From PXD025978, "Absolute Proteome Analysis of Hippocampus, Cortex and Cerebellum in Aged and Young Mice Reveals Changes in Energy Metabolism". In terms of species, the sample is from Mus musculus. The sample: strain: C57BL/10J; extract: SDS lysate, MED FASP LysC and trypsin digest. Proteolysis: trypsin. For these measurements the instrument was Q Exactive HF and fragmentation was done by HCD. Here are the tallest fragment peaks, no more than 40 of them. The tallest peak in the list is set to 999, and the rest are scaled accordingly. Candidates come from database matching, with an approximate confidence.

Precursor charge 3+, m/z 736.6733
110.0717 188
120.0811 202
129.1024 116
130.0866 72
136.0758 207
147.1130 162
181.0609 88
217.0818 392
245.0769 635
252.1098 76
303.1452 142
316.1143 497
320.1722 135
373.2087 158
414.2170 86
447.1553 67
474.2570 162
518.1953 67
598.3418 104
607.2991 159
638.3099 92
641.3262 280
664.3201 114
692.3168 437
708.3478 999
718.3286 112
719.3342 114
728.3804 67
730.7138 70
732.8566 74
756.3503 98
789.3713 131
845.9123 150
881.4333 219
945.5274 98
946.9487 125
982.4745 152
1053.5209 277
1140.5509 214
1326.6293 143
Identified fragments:
imm H: 110.07
y1-H2O: 129.10
y1-NH3: 130.09
y1: 147.11
a2: 217.08
b2: 245.08
int GGH: 252.11
b3: 316.11
y3: 373.21
b4: 447.16
b5: 518.20
y6: 641.33
y7: 756.35
y15^2+: 789.37
y16^2+: 845.91
y17^2+: 881.43
y18^2+: 946.95
y19^2+: 982.47
y10: 1053.52
y11: 1140.55
y12: 1326.63
Leading candidate: DEAMAIGGHWSPSLDGPNPEK (firm, 99%)
Mods: none
Share of listed intensity explained: 55%
Backbone bonds with an ion: 12 of 20
Protein: Cell division cycle and apoptosis regulator protein 1 (Ccar1, Q8CH18)
Protein positions: 492-512
Species: Mus musculus
Measured neutral mass: 2206.998 Da
Order not fixed by the main ion series: D1-E2, G7-H9, P12-L14, G16-N18, P19-E20